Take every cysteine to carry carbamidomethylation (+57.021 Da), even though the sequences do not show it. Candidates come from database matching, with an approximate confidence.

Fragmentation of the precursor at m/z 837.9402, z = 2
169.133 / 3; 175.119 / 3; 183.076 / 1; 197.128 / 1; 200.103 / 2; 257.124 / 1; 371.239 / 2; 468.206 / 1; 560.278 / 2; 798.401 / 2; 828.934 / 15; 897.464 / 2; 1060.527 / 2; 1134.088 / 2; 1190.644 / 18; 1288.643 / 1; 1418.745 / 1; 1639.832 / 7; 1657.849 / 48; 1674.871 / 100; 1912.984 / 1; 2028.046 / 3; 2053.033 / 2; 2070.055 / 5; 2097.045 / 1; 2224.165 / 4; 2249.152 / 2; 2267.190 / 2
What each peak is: y_1 175.119; b_2 257.124; y_3 371.239; b_4-NH3 468.206; y_6-NH3 798.401; precursor-H2O^2 828.934; y_7-NH3 897.464; y_8-NH3 1060.527; y_9 1190.644; y_10-NH3 1288.643; y_11 1418.745; precursor 1674.871
Interpretation: QQLDLYVCQRPVR
Estimated probability: 0.90
Chemical formula: C72H119N23O21S
Mass error: -0.8 ppm
Share of listed intensity explained: 63%
Bonds covered: 4 of 12
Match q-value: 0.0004
Source protein: Isocitrate dehydrogenase [NADP] (icd, Q02NB5)

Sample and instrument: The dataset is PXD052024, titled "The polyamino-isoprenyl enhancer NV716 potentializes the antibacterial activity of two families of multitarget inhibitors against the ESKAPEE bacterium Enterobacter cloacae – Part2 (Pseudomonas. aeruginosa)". The sample comes from Pseudomonas aeruginosa BWHPSA046. Sample conditions: strain: PAO1; material: total cell lysate; extract: streptavidin enrichment of desthiobiotin-clicked proteins. The digesting enzyme was trypsin. Acquisition instrument: Q Exactive Plus. Multiply charged fragments may be listed at their singly charged m/z, since the data were charge-deconvoluted.